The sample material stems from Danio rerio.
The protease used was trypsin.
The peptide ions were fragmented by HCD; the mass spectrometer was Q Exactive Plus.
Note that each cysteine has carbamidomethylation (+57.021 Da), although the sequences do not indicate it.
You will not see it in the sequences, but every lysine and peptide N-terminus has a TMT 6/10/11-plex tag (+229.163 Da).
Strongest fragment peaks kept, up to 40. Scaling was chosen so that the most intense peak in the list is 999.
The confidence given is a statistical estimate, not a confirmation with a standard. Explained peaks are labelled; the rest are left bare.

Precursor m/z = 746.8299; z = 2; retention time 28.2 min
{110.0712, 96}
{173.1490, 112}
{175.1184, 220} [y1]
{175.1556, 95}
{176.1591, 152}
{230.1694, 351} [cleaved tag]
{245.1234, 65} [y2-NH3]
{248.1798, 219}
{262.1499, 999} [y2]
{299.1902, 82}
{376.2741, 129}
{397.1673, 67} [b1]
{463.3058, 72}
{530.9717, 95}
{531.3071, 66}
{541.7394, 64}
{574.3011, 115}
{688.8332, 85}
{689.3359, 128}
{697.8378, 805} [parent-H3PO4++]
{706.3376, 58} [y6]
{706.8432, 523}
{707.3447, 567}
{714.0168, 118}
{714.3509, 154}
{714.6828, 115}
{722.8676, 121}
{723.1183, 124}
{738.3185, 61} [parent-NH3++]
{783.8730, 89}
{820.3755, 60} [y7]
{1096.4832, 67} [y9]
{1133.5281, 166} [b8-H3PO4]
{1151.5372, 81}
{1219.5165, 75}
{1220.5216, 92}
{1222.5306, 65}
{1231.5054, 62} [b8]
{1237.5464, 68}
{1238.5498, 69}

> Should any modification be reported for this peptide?
Yes, it has phosphorylation on S1.

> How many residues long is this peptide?
It contains 10 residues.

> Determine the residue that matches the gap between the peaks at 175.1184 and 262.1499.
gap=87.0315; residue=serine (S); residue mass=87.0320

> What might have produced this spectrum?
S[+79.9663]FENLSEDSR, secure

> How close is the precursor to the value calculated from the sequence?
The error is +0.5 ppm relative to the theoretical m/z of 746.8296.